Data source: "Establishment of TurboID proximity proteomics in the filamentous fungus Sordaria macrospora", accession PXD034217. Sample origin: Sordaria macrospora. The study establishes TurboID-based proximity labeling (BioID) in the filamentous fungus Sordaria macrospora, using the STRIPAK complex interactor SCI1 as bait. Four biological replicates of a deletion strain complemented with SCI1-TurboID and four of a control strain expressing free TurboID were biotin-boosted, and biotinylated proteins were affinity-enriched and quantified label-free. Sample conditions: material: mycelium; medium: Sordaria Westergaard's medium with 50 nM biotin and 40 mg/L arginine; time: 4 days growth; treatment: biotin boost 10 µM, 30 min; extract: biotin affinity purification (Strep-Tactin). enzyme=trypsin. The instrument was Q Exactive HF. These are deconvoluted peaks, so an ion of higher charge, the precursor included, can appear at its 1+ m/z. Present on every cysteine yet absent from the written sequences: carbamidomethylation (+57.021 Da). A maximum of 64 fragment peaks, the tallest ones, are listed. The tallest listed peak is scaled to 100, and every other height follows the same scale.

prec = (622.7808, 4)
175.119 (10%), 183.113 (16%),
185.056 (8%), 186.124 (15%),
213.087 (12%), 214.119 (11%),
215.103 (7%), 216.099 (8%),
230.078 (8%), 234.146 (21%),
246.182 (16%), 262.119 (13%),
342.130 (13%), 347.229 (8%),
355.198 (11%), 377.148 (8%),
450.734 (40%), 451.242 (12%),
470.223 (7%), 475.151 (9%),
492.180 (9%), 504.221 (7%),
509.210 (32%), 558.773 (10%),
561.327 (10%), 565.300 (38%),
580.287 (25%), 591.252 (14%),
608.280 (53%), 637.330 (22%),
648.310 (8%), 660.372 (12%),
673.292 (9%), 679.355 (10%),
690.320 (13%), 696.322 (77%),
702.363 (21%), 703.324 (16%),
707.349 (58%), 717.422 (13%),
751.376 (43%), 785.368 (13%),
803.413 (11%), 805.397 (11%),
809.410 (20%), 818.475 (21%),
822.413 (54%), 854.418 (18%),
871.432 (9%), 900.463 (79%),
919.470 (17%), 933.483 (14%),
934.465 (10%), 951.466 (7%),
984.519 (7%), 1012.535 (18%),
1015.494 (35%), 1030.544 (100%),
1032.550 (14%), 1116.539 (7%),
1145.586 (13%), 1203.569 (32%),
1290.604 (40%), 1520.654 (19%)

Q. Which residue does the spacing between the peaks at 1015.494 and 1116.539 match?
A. Gap 101.045: threonine (T), residue mass 101.048.

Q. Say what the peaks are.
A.
DP internal	213.09
a2	216.10
ND internal	230.08
y2	234.15
FN internal	262.12
y3	347.23
FND internal	377.15
y8^2	450.73
b4-NH3	492.18
b4	509.21
y10^2	558.77
y5	565.30
a5	580.29
b5-NH3	591.25
b5	608.28
a6	679.36
b6-NH3	690.32
y6	702.36
y13^2	703.32
b6	707.35
y7	803.41
b7	854.42
y8	900.46
y9	1015.49
y10	1116.54
y11	1203.57
y12	1290.60
y14	1520.65

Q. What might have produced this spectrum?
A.
* NEQHVVFNDDSSTDPTHSMLSK 0.99

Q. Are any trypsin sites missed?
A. Zero missed sites.

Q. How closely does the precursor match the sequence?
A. Theory gives m/z 622.7816; the error is then -1.3 ppm.

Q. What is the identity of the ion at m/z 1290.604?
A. It is y12 at m/z 1290.604: the last 12 residues (SSTDPTHSMLSK), charge 1+.